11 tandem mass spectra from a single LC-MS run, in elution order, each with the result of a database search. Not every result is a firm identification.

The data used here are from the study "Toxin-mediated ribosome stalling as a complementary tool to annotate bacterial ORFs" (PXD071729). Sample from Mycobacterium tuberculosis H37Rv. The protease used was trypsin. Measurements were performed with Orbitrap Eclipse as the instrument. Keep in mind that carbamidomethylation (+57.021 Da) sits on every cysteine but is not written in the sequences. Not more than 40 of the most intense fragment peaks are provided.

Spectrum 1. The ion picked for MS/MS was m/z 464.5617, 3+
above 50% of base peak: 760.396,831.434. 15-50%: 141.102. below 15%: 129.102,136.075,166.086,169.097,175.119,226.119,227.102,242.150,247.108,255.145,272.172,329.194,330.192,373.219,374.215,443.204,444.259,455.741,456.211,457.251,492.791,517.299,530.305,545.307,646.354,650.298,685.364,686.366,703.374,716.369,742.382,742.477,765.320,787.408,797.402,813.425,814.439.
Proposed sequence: VM[Oxidation]VEAADEGVAQR at M+1 - 35%
Observed mass: 1390.663 Da (M+1 peak)
Peak labels: 247.11 b2, 374.22 y3, 530.31 y5, 175.12 y1

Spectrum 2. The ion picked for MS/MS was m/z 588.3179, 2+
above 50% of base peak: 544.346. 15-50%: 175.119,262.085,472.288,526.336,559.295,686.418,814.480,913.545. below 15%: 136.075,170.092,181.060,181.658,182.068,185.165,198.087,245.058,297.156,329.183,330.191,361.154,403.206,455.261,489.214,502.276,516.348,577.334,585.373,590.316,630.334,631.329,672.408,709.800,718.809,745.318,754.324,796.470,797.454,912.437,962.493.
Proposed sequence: NM[Oxidation]VQTIPLSR at M+1 - 99%
Elemental formula: C49H87N15O16S
Bond coverage: 6 of 9
Observed mass: 1174.621 Da (M+1 peak)
Residues the ladder does not order: N1-M2, P7-S9
Peak labels: 472.29 y4, 262.09 b2, 814.48 y7, 913.55 y8, 686.42 y6, 175.12 y1, 585.37 y5, 797.45 y7-NH3, 361.15 b3, 329.18 int VQT, 198.09 b2-CH4SO, 455.26 y4-NH3, 297.16 b3-CH4SO, 245.06 b2-NH3, 796.47 y7-H2O, 489.21 b4

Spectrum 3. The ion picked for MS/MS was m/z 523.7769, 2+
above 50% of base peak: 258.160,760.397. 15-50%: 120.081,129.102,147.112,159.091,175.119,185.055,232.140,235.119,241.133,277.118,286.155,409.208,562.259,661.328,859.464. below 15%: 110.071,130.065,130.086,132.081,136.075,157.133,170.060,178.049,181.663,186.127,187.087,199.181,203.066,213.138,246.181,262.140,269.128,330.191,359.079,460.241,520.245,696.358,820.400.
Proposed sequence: WVVVNTDGR at M+1 - 99%
Elemental formula: C46H72N14O14
Bond coverage: 6 of 8
Observed mass: 1045.539 Da (M+1 peak)
Residues the ladder does not order: N5-D7
Peak labels: 760.40 y7, 258.16 a2, 661.33 y6, 232.14 y2, 159.09 immonium W, 286.16 b2, 859.46 y8, 562.26 y5, 175.12 y1

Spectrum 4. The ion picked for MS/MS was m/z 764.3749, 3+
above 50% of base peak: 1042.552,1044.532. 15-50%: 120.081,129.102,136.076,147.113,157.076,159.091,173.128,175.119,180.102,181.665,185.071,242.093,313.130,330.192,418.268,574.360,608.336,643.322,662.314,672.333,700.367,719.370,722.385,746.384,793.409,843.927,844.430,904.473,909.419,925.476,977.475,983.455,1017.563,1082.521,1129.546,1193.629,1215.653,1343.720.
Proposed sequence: VGFDGQPSWSGKPEVAATTEAR at M+1 - 60%
Observed mass: 2290.103 Da (M+1 peak)
Peak labels: 1044.53 y10, 120.08 immonium F, 844.43 y16++ isotope, 843.93 y16++, 175.12 y1, 129.10 a2, 719.37 y7, 672.33 b13++, 159.09 immonium W, 643.32 int PSWSGK

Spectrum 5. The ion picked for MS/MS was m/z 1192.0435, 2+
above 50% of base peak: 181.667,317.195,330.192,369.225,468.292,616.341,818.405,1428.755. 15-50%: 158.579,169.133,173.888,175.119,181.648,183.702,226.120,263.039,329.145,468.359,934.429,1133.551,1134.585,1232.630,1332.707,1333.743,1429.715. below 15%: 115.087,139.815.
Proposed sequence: AEQM[Oxidation]AEDYPVVSIDSDALDAAR at M+1 - 90%
Elemental formula: C99H156N26O40S
Bond coverage: 8 of 21
Observed mass: 2382.072 Da (M+1 peak)
Residues the ladder does not order: A1-Q3, M4-Y8, P9-V10, S12-D14, S15-D16, A17-D19
Peak labels: 317.20 y3, 616.34 y6, 818.41 y8, 1428.76 y14, 175.12 y1, 1133.55 y11, 1232.63 y12, 329.15 b3

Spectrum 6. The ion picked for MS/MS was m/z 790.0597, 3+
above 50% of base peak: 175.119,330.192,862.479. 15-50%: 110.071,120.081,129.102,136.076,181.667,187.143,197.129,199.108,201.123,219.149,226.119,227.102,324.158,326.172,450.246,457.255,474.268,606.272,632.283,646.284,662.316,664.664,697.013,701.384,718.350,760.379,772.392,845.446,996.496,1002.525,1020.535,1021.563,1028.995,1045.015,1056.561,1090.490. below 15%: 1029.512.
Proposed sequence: LTPPEVFHM[Oxidation]NEGHAGFLGIER at M+1 - 60%
Observed mass: 2367.157 Da (M+1 peak)
Peak labels: 862.48 y8, 175.12 y1, 120.08 immonium F, 110.07 immonium H, 1056.56 y10, 718.35 y19+++, 474.27 y4, 845.45 y8-NH3, 187.14 a2, 326.17 int PEV, 197.13 b2-H2O, 324.16 int PPE

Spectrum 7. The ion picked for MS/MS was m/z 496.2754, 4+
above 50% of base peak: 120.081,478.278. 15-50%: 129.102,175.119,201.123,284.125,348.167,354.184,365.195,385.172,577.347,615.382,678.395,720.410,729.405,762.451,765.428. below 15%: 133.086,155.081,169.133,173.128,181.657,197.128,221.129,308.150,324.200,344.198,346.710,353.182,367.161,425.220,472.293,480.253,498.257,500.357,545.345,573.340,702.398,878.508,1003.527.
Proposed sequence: FTKPVFPGETLSTVIW[Trp->Kynurenin]R - 90%
Elemental formula: C94H144N22O25
Bond coverage: 10 of 16
Observed mass: 1981.072 Da
Residues the ladder does not order: F1-V5, P7-E9
Peak labels: 478.28 y3, 120.08 immonium F, 577.35 y4, 765.43 y6, 201.12 int LS, 175.12 y1, 365.20 y2, 678.40 y5, 284.13 int PGE, 720.41 b6, 348.17 y2-NH3, 385.17 int PGET, 344.20 int PVF, 573.34 b5, 197.13 int PV, 173.13 int LS-CO, 169.13 int PV-CO, 472.29 int KPVF, 1003.53 b9, 221.13 a2, 155.08 int PG, 702.40 b6-H2O, 545.35 a5, 498.26 int PGETL, 878.51 y7

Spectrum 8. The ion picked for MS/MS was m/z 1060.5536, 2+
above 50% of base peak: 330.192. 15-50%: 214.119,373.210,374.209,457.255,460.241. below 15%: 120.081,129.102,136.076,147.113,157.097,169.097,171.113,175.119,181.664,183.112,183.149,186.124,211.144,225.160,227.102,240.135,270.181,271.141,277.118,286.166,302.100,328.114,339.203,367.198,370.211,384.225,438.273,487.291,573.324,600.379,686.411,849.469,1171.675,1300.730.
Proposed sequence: LGVNVDADFEPLYIISPEK at M+1 - 99%
Elemental formula: C98H151N21O31
Bond coverage: 9 of 18
Observed mass: 2119.093 Da (M+1 peak)
Residues the ladder does not order: L1-G2, V5-L12, P17-E18
Peak labels: 374.21 int PLY, 460.24 y4, 373.21 y3, 487.29 int PLYI, 271.14 int GVN, 384.23 b4, 573.32 y5, 129.10 y1-H2O, 686.41 y6, 120.08 immonium F, 171.11 b2, 136.08 immonium Y, 270.18 b3, 600.38 int PLYII, 849.47 y7, 367.20 b4-NH3, 370.21 int GVNV, 147.11 y1, 302.10 int DAD

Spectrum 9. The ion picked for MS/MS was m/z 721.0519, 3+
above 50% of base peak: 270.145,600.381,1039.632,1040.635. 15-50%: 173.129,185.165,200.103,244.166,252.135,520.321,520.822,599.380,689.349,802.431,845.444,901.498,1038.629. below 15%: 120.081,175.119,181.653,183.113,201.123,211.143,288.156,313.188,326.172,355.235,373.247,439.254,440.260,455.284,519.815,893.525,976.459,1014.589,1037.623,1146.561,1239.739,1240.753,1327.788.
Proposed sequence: AQILAGFCDVALVIGADTTPK at M+1 - 90%
Elemental formula: C96H158N24O30S
Bond coverage: 8 of 20
Observed mass: 2160.134 Da (M+1 peak)
Residues the ladder does not order: A1-Q2, L4-D9, V10-A11, G15-T19, P20-K21
Peak labels: 689.35 y7, 802.43 y8, 901.50 y9, 244.17 y2, 200.10 b2, 313.19 b3, 120.08 immonium F, 1146.56 b11, 976.46 b9, 1014.59 y10, 355.24 int QIL

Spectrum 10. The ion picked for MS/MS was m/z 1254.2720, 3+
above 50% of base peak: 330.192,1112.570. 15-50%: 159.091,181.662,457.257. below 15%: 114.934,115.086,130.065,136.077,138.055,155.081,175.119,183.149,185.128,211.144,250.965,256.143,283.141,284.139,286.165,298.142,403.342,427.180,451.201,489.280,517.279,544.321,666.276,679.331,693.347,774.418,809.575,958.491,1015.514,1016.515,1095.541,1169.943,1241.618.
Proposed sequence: YTWLEQGILDQSEGTGPWIASWEPGPSTEANLAR at M+1 - 60%
Observed mass: 3759.794 Da (M+1 peak)
Peak labels: 1112.57 y11, 159.09 immonium W, 1241.62 y12, 958.49 y9, 1016.52 y10 isotope, 1015.51 y10, 544.32 y5, 1095.54 y11-NH3, 175.12 y1, 774.42 y7, 451.20 b3, 136.08 immonium Y

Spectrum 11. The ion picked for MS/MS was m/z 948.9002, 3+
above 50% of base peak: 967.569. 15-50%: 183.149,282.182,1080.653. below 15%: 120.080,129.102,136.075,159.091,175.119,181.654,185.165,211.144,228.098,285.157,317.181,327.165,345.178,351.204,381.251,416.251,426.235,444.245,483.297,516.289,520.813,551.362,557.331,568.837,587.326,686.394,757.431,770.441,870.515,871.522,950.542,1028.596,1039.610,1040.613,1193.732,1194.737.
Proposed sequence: STGVVIGGVVVAPIASELILPIAVAVQNR at M+2 - 99%
Elemental formula: C129H224N34O37
Bond coverage: 14 of 28
Observed mass: 2843.679 Da (M+2 peak)
Residues the ladder does not order: S1-V4, G7-V9, V10-A12, P13-L18, V26-N28
Peak labels: 967.57 y9, 183.15 int PI-CO, 1080.65 y10, 282.18 int API, 1194.74 y11 isotope, 1193.73 y11, 444.25 b5, 757.43 y7, 211.14 int PI, 345.18 b4, 1040.61 b12 isotope, 587.33 y5, 317.18 a4, 516.29 y4, 1039.61 b12, 686.39 y6, 871.52 y8 isotope, 426.24 b5-H2O, 770.44 b9, 381.25 int VAPI, 870.52 y8, 175.12 y1, 950.54 y9-NH3, 416.25 a5, 327.17 b4-H2O, 228.10 b3-H2O, 557.33 b6